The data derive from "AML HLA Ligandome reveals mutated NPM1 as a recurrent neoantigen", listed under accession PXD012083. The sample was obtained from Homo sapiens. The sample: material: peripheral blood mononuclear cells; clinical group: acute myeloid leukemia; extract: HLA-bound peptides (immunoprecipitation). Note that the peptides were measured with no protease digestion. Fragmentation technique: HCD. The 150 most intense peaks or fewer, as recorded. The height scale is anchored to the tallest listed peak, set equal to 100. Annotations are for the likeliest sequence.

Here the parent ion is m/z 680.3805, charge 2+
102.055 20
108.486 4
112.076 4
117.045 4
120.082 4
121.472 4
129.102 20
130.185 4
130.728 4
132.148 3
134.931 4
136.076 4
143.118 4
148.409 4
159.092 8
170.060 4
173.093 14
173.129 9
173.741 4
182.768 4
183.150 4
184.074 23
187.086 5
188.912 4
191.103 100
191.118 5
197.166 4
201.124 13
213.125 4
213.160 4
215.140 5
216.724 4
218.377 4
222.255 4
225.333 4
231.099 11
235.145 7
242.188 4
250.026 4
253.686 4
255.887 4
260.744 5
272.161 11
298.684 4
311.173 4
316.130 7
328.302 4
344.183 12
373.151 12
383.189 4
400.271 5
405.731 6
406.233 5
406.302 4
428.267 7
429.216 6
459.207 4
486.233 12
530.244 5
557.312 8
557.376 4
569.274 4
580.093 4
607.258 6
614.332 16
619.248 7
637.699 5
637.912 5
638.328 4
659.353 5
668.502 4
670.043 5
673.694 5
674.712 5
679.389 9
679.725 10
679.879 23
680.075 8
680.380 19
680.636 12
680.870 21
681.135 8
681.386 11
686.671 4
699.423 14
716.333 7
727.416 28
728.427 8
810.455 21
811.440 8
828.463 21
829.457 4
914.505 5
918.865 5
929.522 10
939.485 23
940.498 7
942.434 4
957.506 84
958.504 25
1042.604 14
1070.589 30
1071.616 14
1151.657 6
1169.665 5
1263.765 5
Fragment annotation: 191.103 = y2, 242.188 = b2, 428.267 = b3, 557.312 = b4, 614.332 = b5, 727.416 = b6, 828.463 = b7, 957.506 = b8, 1070.589 = b9, 1169.665 = b10, 173.093 = y2-H2O, 272.161 = y3-H2O, 810.455 = b7-H2O, 811.440 = b7-NH3, 405.731 = b7-H2O^2, 939.485 = b8-H2O, 1151.657 = b10-H2O, 400.271 = a3, 699.423 = a6, 680.380 = prec^2, 173.129 = int. VT-CO, 201.124 = int. VT, 213.160 = int. LV, 215.140 = int. LT, 231.099 = int. TE, 316.130 = int. WE, 344.183 = int. LTE, 373.151 = int. WEG, 429.216 = int. LWE, 486.233 = int. LWEG, 102.055 = imm(E), 159.092 = imm(W), 406.233 = b7-H2O^2 13C, 958.504 = b8 13C
Best hit: KLWEGLTELVTA
Confidence: very high
Close rivals: none in contention
Elemental formula: C63H102N14O19
Calculated monoisotopic mass: 1358.7446 Da
Precursor mass error: +1.4 ppm
Intensity explained: 56%
Bonds covered: 9 of 11
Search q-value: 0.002
From protein: RAS guanyl-releasing protein 2 (RASGRP2, Q7LDG7)
Position in protein: 271-282
Organism: Homo sapiens
Order not shown by the fragments: K1-L2, T11-A12